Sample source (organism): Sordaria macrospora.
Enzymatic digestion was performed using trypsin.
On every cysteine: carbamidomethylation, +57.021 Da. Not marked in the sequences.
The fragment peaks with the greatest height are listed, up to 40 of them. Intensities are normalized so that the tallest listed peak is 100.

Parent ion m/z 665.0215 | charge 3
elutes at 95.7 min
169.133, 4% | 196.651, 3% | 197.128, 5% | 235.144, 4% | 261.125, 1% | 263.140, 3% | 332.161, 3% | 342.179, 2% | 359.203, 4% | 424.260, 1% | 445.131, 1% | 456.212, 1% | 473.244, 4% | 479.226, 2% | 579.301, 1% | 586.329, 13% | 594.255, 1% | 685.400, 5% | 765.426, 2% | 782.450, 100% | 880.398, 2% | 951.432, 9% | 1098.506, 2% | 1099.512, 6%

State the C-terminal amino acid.
Arginine (R).

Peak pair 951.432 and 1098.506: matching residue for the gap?
gap=147.074; residue=phenylalanine (F); residue mass=147.068

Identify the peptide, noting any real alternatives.
VYLEDPYAFIPVLNPSR
Assignment confidence: 99%
Next best: none found

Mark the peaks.
  782.450 y7
  586.329 y5
  951.432 b8
  197.128 int. PV
  685.400 y6
  169.133 int. PV-28
  359.203 y3
  473.244 y4
  235.144 a2
  332.161 int. PYA
  263.140 b2
  880.398 b7
  765.426 y7-17
  479.226 int. PYAF
  1098.506 b9
  342.179 y3-17
  261.125 int. PY
  456.212 y4-17

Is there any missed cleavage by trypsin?
None present.